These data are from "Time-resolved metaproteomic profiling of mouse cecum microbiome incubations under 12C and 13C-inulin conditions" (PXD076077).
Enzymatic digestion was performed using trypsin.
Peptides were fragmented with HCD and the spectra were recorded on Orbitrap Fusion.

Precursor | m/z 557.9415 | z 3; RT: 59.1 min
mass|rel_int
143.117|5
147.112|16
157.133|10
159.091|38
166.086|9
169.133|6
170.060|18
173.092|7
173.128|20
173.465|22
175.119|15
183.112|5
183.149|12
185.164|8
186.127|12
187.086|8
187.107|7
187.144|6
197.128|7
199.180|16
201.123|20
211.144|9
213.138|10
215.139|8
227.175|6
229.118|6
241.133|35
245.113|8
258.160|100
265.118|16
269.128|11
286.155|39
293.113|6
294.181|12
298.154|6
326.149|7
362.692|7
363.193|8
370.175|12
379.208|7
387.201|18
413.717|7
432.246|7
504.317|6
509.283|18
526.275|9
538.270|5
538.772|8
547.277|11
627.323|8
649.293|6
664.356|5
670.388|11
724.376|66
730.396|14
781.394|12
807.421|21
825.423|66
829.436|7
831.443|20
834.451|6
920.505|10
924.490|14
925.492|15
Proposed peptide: YEM(ox)YLHDLSPIFK
Posterior probability: 90%
Mods: oxidation on M3
Molecular formula: C79H114N16O22S
Calculated mass: 1670.8014 Da
Precursor error: +0.7 ppm
Explained intensity: 6%
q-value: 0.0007
Peak identities:
- y1, 147.112
- y2, 294.181
- y4, 504.317
- b2, 293.113
- a2, 265.118